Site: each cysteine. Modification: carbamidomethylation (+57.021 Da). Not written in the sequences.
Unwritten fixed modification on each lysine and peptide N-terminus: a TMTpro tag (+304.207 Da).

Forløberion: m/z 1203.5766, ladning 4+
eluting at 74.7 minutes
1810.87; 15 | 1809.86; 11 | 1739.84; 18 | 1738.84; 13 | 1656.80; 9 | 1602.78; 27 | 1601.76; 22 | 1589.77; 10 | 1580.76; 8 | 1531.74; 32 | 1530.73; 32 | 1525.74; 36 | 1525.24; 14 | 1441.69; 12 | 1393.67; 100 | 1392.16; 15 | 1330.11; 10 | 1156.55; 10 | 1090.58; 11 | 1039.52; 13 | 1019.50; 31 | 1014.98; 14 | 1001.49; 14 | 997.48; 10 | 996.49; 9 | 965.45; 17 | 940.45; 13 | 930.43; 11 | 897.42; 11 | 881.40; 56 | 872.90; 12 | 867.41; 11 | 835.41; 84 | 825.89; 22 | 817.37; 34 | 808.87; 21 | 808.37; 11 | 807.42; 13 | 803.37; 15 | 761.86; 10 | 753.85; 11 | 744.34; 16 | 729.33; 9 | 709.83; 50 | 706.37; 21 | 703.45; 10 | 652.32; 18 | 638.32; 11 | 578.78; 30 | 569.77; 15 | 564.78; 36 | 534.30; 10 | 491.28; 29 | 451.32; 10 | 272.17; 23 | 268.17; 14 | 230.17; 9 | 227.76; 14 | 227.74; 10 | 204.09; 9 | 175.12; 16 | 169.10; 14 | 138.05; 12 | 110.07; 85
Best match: ADSQEPSHFDSQQPAVLEEEEVMIAHAHPQEVYNEYVPR via the M+1 peak
Certainty: 0.85
Monoisotopic mass: 4809.2578 Da
From protein: Zinc transporter ZIP6 (SLC39A6, Q13433)
Order taken from the database: A1-D2, S3-Q4, P6-S7, S11-Q12, P14-A15, L17-I24, P29-E31, Y33-E35, Y36-V37
Assigned peaks:
1810.87; 15 "y(15) 13C" | 1809.86; 11 "y(15)" | 1739.84; 18 "y(14) 13C" | 1738.84; 13 "y(14)" | 1656.80; 9 "none" | 1602.78; 27 "y(13) 13C" | 1601.76; 22 "y(13)" | 1589.77; 10 "none" | 1580.76; 8 "y(27)-NH3 2+" | 1531.74; 32 "y(12) 13C" | 1530.73; 32 "y(12)" | 1525.74; 36 "y(26) 2+ 13C" | 1525.24; 14 "y(26) 2+" | 1441.69; 12 "none" | 1393.67; 100 "y(11)" | 1392.16; 15 "none" | 1330.11; 10 "none" | 1156.55; 10 "b(8)" | 1090.58; 11 "none" | 1039.52; 13 "y(8)" | 1019.50; 31 "b(7)" | 1014.98; 14 "b(16) 2+" | 1001.49; 14 "b(7)-H2O" | 997.48; 10 "none" | 996.49; 9 "none" | 965.45; 17 "b(15) 2+" | 940.45; 13 "y(7)" | 930.43; 11 "none" | 897.42; 11 "none" | 881.40; 56 "b(13) 2+" | 872.90; 12 "b(13)-NH3 2+" | 867.41; 11 "none" | 835.41; 84 "b(5)" | 825.89; 22 "none" | 817.37; 34 "b(12) 2+" | 808.87; 21 "b(12)-NH3 2+" | 808.37; 11 "b(12)-H2O 2+" | 807.42; 13 "a(5)" | 803.37; 15 "none" | 761.86; 10 "none" | 753.85; 11 "none" | 744.34; 16 "b(11)-H2O 2+" | 729.33; 9 "none" | 709.83; 50 "b(10) 2+" | 706.37; 21 "b(4)" | 703.45; 10 "none" | 652.32; 18 "b(9) 2+" | 638.32; 11 "none" | 578.78; 30 "b(8) 2+" | 569.77; 15 "b(8)-H2O 2+" | 564.78; 36 "none" | 534.30; 10 "y(4)" | 491.28; 29 "b(2)" | 451.32; 10 "none" | 272.17; 23 "y(2)" | 268.17; 14 "internal PAV" | 230.17; 9 "none" | 227.76; 14 "none" | 227.74; 10 "none" | 204.09; 9 "none" | 175.12; 16 "y(1)" | 169.10; 14 "internal PA" | 138.05; 12 "none" | 110.07; 85 "Imm-H"

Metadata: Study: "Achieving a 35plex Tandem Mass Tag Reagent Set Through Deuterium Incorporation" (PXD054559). The sample under study is from Homo sapiens. The sample: material: cells. Protease used: trypsin. The peptide ions were fragmented by HCD.